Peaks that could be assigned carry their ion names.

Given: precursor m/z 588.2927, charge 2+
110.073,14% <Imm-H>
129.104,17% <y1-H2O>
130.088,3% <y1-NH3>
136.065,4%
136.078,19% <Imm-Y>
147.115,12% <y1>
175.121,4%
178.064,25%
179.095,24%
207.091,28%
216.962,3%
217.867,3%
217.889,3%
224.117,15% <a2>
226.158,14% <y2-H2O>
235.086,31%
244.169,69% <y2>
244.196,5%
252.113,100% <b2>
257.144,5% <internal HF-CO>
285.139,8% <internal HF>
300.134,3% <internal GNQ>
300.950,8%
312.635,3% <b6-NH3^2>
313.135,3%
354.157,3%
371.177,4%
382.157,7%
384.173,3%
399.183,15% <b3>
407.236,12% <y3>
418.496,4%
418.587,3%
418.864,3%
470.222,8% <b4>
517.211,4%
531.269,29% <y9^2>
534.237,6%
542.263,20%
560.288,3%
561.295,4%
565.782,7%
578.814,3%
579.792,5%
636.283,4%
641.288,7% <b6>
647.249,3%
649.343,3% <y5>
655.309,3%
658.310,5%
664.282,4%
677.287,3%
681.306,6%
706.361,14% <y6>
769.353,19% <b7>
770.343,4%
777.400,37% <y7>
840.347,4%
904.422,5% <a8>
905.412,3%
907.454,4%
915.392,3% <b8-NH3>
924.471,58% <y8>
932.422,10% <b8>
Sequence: [+57.0215]-GHFAGNQYPK (moderate, 75%) or GH[+57.0215]FAGNQYPK (very low, 10%)
The site of the modification is ambiguous.

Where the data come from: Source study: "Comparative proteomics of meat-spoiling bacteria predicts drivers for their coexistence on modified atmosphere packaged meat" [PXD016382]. Recorded for this sample: material: bacterial cells; medium: meat simulation medium; time: exponential growth phase. The protease used was trypsin. The mass spectrometer used was Q Exactive HF-X, with HCD as the fragmentation method.